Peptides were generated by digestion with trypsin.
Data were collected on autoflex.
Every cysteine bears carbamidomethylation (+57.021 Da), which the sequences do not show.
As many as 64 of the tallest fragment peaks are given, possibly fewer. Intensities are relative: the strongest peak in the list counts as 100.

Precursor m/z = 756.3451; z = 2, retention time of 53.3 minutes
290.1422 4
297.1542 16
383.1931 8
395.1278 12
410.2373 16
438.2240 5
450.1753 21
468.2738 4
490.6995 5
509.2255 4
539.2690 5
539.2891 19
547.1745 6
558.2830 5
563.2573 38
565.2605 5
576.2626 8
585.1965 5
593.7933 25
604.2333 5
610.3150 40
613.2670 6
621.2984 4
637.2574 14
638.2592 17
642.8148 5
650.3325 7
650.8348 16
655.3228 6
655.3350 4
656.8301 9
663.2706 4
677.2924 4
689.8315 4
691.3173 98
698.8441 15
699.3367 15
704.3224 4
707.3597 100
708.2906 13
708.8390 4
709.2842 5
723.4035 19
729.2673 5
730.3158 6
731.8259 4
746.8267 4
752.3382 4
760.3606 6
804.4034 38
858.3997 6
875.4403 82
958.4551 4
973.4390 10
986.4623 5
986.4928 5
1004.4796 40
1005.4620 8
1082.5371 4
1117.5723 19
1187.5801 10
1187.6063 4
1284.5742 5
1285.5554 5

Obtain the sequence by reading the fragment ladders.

The precursor, m/z 756.3451 with charge state 2+, has neutral mass 1510.676 Da.

y ions in order from the C-terminus, measured from water plus a proton (19.018):
y2 290.1422: +271.1244 = a gap (could be D + R, in either order)
y3 450.1753: +160.0331 = C(+57.02)
y4 563.2573: +113.0820 = L/I
y5 691.3173: +128.0600 = Q
y6 804.4034: +113.0861 = L/I
y7 875.4403: +71.0369 = A
y8 1004.4796: +129.0393 = E
y9 1117.5723: +113.0927 = L/I
y10 1284.5742: +167.0019 = S(+79.97)
Going from the last y ion to the whole peptide (MH+): 227.11 = a gap (could be L/I + N, or Q + V, in either order)

b ladder, starting at 1.007 for a proton, read from the N-terminus:
b? 395.1278: +394.1205 = a stretch that the mass alone does not identify
b? 637.2574: +242.1296 = a gap (could be E + L/I, or K + N, in either order)
b? 708.2906: +71.0332 = A

Combined: (227.11 Da)S[Phospho]LEALQLC(271.1244 Da). These steps give only the mass of each gap. I and L are not distinguished.

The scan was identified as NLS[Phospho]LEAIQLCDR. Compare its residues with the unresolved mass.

227.11 Da is NL, whose residues add up to 227.127.
271.1244 Da is DR, whose residues add up to 271.128.
Total: 1510.685 Da calculated, 1510.676 Da from the precursor.

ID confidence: 99%
What each peak is: 290.1422 = y2, 450.1753 = y3, 563.2573 = y4, 691.3173 = y5, 804.4034 = y6, 875.4403 = y7, 438.2240 = y7^2+, 1004.4796 = y8, 1117.5723 = y9, 1284.5742 = y10, 699.3367 = y11^2+, 395.1278 = b3, 637.2574 = b5, 708.2906 = b6, 858.3997 = y7-17, 986.4623 = y8-18, 593.7933 = y10-98^2+, 650.3325 = y11-98^2+, 297.1542 = b3-98, 410.2373 = b4-98, 539.2891 = b5-98, 610.3150 = b6-98, 723.4035 = b7-98, 707.3597 = prec-98^2+